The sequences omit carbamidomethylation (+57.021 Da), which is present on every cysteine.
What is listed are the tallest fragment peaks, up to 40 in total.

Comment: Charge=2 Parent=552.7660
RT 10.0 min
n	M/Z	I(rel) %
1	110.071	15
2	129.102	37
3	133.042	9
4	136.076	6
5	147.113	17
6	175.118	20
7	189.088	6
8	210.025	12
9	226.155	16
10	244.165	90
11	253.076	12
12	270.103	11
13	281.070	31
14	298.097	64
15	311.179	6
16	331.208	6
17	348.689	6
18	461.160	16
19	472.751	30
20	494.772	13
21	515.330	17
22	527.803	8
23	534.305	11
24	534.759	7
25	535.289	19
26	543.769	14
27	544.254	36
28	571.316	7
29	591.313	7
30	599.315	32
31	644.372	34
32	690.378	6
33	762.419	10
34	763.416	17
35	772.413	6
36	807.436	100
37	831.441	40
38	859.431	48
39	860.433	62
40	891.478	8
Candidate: CHYEALGVR (prob. 99%)
Modified residues: only the fixed ones; Chemical formula: C47H73N15O14S; Matched intensity: 40%; Protein match: DnaJ homolog subfamily C member 21 (DNAJC21, Q5F1R6); Position in protein: 3-11
Annotated peaks: y7 at 807.44, b2 at 298.10, p-NH3++ at 544.25, y6 at 644.37, y8++ at 472.75, y1 at 175.12, y5 at 515.33, b3 at 461.16, imm. H at 110.07, a2 at 270.10, a1 at 133.04, y3 at 331.21, imm. Y at 136.08

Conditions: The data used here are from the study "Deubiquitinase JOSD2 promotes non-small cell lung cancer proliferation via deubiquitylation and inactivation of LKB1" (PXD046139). Sample from Homo sapiens. 293FT/293T cells expressing JOSD2-HA or JOSD2-SBP (or vector); NP40/RIPA lysis; HA-bead or streptavidin pull-down; on-bead trypsin digestion; LC-MS/MS on a Q Exactive Plus. Conditions of this sample: material: cell lysate affinity pull-down. Protein digestion was performed with trypsin. Fragmentation: HCD; instrument: Q Exactive Plus.